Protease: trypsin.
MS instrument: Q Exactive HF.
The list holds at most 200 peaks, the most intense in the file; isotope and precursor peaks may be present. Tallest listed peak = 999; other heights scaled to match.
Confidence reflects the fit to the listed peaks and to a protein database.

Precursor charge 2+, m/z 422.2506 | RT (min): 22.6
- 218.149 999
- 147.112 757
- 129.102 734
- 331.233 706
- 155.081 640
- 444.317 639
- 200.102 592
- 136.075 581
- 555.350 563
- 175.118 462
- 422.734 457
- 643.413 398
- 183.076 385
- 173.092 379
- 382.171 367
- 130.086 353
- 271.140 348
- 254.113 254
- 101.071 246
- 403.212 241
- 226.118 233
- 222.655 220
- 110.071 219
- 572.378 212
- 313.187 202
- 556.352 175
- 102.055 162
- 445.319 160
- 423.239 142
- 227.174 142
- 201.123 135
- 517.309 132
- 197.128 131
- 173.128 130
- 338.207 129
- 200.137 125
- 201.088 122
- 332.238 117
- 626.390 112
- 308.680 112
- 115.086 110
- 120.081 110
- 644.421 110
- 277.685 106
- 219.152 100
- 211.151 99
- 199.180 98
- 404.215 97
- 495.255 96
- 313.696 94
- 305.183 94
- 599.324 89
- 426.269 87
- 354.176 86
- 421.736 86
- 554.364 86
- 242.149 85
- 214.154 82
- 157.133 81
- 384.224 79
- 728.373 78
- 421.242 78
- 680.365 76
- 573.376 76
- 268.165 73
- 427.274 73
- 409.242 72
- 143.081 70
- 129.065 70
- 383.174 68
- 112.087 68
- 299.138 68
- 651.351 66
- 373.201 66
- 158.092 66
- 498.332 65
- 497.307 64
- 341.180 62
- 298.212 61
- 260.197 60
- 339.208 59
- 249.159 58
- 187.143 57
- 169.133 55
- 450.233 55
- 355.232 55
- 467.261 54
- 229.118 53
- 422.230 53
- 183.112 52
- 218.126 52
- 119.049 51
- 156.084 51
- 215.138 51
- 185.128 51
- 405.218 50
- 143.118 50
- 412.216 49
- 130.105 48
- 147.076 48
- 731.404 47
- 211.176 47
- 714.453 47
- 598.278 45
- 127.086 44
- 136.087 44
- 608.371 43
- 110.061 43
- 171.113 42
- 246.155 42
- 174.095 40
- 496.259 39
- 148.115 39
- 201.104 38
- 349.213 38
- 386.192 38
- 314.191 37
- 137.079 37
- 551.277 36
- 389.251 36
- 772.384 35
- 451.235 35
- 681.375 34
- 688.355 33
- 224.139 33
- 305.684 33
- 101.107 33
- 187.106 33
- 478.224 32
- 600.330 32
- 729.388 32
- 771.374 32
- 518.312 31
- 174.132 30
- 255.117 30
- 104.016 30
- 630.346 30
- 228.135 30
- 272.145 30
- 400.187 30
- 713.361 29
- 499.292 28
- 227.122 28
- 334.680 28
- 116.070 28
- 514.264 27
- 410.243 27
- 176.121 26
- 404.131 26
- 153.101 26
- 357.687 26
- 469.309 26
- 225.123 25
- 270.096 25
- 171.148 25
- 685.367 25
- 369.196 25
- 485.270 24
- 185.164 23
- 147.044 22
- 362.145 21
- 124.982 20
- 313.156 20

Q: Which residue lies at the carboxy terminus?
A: Lysine, symbol K.

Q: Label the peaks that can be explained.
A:
101.07: imm(Q)
101.11: imm(K)
102.06: a1
115.09: internal AA-CO
129.10: y1-H2O
130.09: y1-NH3
130.11: y1-H2O isotope
143.08: internal AA
147.11: y1
148.12: y1 isotope
157.13: internal LA-CO
173.09: a2
174.10: a2 isotope
183.08: b2-H2O
185.13: internal LA
199.18: internal IL-CO
200.10: internal AQ
201.09: b2
201.10: internal AQ isotope
201.12: y2-NH3
214.15: internal QI-CO
218.15: y2
219.15: y2 isotope
227.17: internal IL
242.15: internal QI
254.11: b3-H2O
255.12: b3-H2O isotope
271.14: internal AAQ
272.15: internal AAQ isotope
298.21: internal ILA
313.19: internal AQI
313.70: y6-NH3++
314.19: internal AQI isotope
331.23: y3
332.24: y3 isotope
349.21: y7-NH3++
355.23: internal QIL
382.17: b4-H2O
383.17: b4-H2O isotope
384.22: internal AAQI
426.27: internal AQIL
444.32: y4
445.32: y4 isotope
495.26: b5-H2O
496.26: b5-H2O isotope
555.35: y5-NH3
556.35: y5-NH3 isotope
572.38: y5
573.38: y5 isotope
626.39: y6-NH3
643.41: y6
644.42: y6 isotope
680.37: b7-NH3
681.38: b7-NH3 isotope
714.45: y7

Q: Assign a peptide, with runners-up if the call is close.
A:
1) EAAQILAK (confident)